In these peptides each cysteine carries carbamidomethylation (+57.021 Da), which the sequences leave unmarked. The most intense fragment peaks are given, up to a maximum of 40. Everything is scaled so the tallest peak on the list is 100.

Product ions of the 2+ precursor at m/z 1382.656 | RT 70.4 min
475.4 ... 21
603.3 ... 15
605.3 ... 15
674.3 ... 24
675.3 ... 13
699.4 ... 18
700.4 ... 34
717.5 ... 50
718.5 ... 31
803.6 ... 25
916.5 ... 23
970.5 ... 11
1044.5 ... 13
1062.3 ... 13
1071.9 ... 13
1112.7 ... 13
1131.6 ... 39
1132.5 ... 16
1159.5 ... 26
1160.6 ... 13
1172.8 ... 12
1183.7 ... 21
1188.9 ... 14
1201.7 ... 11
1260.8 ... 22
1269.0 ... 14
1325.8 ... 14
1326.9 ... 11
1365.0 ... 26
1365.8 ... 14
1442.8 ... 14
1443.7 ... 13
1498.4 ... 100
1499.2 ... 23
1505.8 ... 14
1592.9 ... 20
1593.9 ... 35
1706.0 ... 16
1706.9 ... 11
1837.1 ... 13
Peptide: IFQSQIPGGMLSNMESQLEAQGAGDR (99%)
PTMs: none | Formula: C115H186N34O41S2 | Calculated mass: 2763.2956 Da | Explained intensity: 53% | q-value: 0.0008 | Protein's organism: Cutibacterium granulosum
Matched peaks:
475.4  y5
603.3  y6
674.3  y7
803.6  y8
916.5  y9
1044.5  y10
1131.6  y11
1260.8  y12
1505.8  y14
1592.9  y15
1706.0  y16
1837.1  y17
1188.9  y23 2+
717.5  b6
1172.8  b11
699.4  b6-H2O
700.4  b6-NH3
675.3  y7 isotope
718.5  b6 isotope
1132.5  y11 isotope
1706.9  y16 isotope

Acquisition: The sample under study is from Cutibacterium granulosum DSM 20700. Proteolysis: trypsin. The instrument in this experiment was Orbitrap Fusion Lumos; ions were fragmented by CID. Low-resolution MS/MS; allow 0.5 m/z on fragment masses.